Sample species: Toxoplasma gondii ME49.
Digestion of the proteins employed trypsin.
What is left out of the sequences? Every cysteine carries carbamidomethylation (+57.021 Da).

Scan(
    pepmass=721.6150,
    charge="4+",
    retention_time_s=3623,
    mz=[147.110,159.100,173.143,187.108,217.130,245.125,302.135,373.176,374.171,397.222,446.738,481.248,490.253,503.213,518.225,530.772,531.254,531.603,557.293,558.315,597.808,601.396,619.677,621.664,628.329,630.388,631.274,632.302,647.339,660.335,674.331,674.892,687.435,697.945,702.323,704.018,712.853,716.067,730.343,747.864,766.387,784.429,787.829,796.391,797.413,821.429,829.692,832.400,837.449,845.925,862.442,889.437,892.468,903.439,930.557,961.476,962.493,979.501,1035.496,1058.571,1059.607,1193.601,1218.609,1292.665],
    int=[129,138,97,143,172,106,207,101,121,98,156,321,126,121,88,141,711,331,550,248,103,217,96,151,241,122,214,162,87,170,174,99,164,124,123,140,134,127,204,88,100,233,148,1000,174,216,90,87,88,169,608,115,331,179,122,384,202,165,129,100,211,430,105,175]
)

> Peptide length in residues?
Residues: 26.

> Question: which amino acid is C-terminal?
Residue: lysine (K).

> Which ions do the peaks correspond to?
* 147.110 = y1
* 187.108 = internal-SV
* 302.135 = internal-SVD
* 374.171 = internal-PFE
* 446.738 = b8^2
* 481.248 = b9-18^2
* 490.253 = b9^2
* 503.213 = internal-PFEE
* 557.293 = y5
* 628.329 = y6
* 631.274 = internal-PFEEQ
* 674.331 = y12^2
* 730.343 = internal-PFEEQV
* 747.864 = y13^2
* 796.391 = y14^2
* 821.429 = b7
* 845.925 = y15^2
* 862.442 = y8
* 892.468 = b8
* 903.439 = y16^2
* 979.501 = b9
* 1193.601 = b11
* 1218.609 = y11
* 1292.665 = b12

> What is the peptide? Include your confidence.
GLRPSYFASVDVPFEEQVPHAPPSEK (0.99)

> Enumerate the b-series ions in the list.
b7, b8, b9, b11 and b12.

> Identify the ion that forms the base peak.
m/z 796.391 corresponds to y14^2, i.e. the last 14 residues (PFEEQVPHAPPSEK), charge 2+.

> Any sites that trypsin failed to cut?
None were missed.